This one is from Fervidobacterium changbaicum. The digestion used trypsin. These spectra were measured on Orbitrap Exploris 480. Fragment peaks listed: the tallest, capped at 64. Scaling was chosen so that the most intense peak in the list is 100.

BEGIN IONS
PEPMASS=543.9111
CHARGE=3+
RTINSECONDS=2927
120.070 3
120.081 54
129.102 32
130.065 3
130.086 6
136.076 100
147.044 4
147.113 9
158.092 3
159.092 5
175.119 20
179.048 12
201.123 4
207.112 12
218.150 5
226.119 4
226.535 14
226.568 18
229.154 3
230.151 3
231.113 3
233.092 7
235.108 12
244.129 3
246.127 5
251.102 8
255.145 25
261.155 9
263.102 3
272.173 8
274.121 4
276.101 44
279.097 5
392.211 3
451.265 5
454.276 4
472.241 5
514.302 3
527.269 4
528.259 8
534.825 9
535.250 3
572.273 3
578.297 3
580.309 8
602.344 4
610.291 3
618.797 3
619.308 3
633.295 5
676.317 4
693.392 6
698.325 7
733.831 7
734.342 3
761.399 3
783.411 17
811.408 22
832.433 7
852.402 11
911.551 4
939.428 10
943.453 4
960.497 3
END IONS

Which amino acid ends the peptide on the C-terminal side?
Lysine, K.

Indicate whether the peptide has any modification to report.
None to report.

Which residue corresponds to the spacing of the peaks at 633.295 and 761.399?
Gap: 128.104 | Match: lysine (K) | Residue mass: 128.095

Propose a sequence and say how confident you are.
- YDDFEQAKDAWNK (confidence 99%)

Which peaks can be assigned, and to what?
120.08: imm(F); 129.10: y1-H2O; 130.09: y1-NH3; 136.08: imm(Y); 147.11: y1; 159.09: imm(W); 244.13: y2-NH3; 251.10: a2; 261.16: y2; 279.10: b2; 472.24: y8-NH3++; 610.29: y10-NH3++; 618.80: y10++; 633.30: y5; 676.32: y11++; 733.83: y12++; 761.40: y6; 832.43: y7; 943.45: y8-NH3; 960.50: y8

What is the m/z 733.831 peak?
The peak at m/z 733.831 is y12++: the last 12 residues (DDFEQAKDAWNK), charge 2+.

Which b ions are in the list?
b2.

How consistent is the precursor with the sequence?
The calculated value is m/z 543.9108, and the resulting error is +0.5 ppm.